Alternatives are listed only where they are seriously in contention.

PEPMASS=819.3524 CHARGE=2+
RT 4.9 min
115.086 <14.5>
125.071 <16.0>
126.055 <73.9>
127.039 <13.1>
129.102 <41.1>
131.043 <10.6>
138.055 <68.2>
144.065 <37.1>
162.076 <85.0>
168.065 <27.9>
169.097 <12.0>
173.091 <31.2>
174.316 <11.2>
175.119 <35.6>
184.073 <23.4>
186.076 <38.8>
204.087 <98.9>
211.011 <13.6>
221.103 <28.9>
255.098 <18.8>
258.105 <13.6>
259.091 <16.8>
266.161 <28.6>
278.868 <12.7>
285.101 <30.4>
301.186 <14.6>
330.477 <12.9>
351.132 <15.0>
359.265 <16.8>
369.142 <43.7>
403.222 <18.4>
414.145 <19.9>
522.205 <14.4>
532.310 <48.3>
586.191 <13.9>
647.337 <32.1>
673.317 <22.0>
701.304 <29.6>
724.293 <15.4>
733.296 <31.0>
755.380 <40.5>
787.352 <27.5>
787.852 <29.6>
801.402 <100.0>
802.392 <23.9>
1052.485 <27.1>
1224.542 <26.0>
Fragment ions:
173.091  y2
301.186  y3
1052.485  y10
1224.542  y12
285.101  b2
414.145  b3
586.191  b5
733.296  b13++
221.103  b2-CH4SO
724.293  b13-H2O++
Candidate: M(ox)HEGDEGPGHHHKPG [45%]

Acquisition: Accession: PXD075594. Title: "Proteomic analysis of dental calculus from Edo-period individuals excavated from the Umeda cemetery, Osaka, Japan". Sample species: Homo sapiens. Conditions of this sample: material: dental calculus (archaeological). Digestion: trypsin. Precursors were fragmented using HCD; instrument: Q Exactive Plus.